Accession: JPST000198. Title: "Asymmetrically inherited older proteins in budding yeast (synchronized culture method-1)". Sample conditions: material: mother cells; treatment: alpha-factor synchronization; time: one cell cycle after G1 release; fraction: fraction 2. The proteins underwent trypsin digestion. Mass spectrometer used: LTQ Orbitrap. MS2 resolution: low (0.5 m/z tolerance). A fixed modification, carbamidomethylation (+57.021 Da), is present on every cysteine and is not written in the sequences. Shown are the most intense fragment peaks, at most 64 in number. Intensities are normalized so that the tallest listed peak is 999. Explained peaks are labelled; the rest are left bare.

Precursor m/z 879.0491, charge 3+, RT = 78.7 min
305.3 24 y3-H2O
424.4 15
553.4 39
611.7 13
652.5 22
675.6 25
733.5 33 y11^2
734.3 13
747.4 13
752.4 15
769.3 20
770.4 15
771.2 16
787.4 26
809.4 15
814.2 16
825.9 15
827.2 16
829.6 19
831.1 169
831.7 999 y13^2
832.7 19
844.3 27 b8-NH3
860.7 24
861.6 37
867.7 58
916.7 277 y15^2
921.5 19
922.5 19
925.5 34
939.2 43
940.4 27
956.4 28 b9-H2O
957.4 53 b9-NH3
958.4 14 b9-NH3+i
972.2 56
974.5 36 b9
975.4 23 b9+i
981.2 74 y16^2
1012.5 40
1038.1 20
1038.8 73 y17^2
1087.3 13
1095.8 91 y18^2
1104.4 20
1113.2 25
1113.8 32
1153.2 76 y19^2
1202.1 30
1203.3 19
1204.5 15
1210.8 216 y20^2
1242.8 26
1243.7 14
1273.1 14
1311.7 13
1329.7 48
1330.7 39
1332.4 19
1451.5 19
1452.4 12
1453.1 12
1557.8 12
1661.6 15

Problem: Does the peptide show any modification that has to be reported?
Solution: Yes, the peptide bears a heavy SILAC label on K22.

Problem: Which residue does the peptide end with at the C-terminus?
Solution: Lysine (K).

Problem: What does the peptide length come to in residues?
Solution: The peptide has 22 residues.

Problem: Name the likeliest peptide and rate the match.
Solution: TNDDNDEGIPVDEYHFCQYLGK[+6.0201]
Estimated confidence: 0.99
Could also be: -

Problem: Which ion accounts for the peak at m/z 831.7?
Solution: m/z 831.7 = y13^2; the last 13 residues (PVDEYHFCQYLGK), charge 2+.